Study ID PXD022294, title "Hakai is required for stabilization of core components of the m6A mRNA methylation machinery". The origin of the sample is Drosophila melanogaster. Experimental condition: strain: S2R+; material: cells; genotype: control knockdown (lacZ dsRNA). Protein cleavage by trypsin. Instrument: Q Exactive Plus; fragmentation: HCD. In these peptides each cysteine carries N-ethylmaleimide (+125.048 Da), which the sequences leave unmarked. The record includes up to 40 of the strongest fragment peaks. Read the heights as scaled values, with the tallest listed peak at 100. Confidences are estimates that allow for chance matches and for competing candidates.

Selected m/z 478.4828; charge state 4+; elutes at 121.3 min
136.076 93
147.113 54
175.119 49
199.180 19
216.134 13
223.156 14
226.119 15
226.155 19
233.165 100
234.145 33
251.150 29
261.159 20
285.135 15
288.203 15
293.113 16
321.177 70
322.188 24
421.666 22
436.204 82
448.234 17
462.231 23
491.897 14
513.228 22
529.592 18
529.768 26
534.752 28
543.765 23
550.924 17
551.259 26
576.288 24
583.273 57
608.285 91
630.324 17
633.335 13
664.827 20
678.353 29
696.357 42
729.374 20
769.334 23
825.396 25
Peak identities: 147.113 y1 +K | 234.145 y2 +S | 321.177 y3 +S | 436.204 y4 +D | 583.273 y5 +F | 696.357 y6 +I | 825.396 y7 +E | 769.334 y12++ | 513.228 y12+++ | 550.924 y13+++ +L | 261.159 b2 +FI | 462.231 b7++ | 543.765 b8++ +Y | 608.285 b9++ +E | 664.827 b10++ +I | 216.134 y2-H2O | 233.165 a2 | 223.156 LH-CO internal | 251.150 LH internal | 293.113 YE internal | 136.076 imm(Y) | 551.259 y13+++ isotope
ID: FILHQM(ox)HYEIFDSSK
ID confidence: very strong
Mods: oxidation on M6
Chemical formula: C88H127N21O25S
Calculated mass: 1909.9033 Da
Error: -0.6 ppm
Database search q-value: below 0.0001
Taxon: Drosophila melanogaster